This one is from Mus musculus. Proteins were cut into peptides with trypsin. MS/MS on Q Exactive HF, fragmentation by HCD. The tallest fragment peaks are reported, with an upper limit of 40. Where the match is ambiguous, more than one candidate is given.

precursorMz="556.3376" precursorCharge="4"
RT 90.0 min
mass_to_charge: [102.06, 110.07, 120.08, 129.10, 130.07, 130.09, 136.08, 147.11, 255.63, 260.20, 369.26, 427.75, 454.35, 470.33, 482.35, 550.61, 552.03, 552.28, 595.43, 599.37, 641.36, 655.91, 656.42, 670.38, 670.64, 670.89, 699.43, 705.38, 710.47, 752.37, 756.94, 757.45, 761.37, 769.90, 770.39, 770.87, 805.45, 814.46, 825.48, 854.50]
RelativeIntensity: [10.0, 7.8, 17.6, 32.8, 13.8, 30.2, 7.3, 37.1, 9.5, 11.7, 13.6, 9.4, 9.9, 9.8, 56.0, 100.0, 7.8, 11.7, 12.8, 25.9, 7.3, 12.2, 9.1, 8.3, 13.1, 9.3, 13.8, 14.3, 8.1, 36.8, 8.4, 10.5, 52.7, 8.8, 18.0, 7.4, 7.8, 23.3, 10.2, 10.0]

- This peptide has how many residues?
  Residues: 20.

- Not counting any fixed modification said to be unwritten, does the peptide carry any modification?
  No.

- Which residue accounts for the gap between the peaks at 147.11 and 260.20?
  The gap equals 113.09 and corresponds to leucine or isoleucine (L/I), which has a residue mass of 113.08.

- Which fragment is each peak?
  147.11 = y1, 260.20 = y2, 470.33 = y4, 599.37 = y11(2+), 655.91 = y12(2+), 699.43 = y13(2+), 756.94 = y14(2+), 814.46 = y15(2+), 369.26 = b3, 482.35 = b4, 595.43 = b5, 825.48 = b7, 129.10 = y1-H2O, 130.09 = y1-NH3, 805.45 = y15-H2O(2+), 454.35 = a4, 757.45 = y14(2+) M+1

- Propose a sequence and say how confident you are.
  RIVLIDDSIVRGNTISPIIK (99%)